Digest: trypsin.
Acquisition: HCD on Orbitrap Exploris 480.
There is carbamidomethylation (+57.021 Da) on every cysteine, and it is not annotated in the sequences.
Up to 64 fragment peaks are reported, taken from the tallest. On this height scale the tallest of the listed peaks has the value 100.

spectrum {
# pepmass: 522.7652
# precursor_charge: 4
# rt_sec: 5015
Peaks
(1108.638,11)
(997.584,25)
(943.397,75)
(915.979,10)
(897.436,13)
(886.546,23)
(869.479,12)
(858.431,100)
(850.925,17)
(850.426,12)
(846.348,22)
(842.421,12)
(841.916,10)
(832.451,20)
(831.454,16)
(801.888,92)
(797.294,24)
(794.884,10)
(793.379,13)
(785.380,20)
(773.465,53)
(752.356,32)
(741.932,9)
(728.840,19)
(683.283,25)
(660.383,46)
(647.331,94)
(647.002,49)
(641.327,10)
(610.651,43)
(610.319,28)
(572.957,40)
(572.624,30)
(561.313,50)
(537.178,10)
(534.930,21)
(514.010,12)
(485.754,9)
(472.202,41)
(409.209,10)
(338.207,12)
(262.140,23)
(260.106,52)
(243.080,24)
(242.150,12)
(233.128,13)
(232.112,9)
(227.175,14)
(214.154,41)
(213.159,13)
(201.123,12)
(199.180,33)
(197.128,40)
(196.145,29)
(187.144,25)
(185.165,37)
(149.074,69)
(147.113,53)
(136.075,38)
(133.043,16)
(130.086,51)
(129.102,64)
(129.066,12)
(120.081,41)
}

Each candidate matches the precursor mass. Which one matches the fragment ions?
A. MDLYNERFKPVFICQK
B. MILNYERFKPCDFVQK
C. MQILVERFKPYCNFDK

It is C, MQILVERFKPYCNFDK. A count of matched b and y ions gives 1 for A, 1 for B and 14 for C.

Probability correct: 0.99
Peak labels: imm. F at 120.081, y1-H2O+ at 129.102, y1-NH3+ at 130.086, imm. C(cam) at 133.043, imm. Y at 136.075, y1+ at 147.113, int. LV-CO at 185.165, int. IL-CO at 199.180, int. LV at 213.159, int. QI-CO at 214.154, int. IL at 227.175, a2+ at 232.112, int. QI at 242.150, b2-NH3+ at 243.080, b2+ at 260.106, y2+ at 262.140, y3+ at 409.209, y7++ at 472.202, y12+++ at 534.930, int. CNFD at 537.178, int. ERFK at 561.313, y13+++ at 572.624, y13+++ 13C at 572.957, y14+++ at 610.319, y14+++ 13C at 610.651, y5+ at 683.283, y11++ at 752.356, y12-NH3++ at 793.379, int. PYCNFD at 797.294, y12++ at 801.888, y6+ at 846.348, y13++ at 858.431, y7+ at 943.397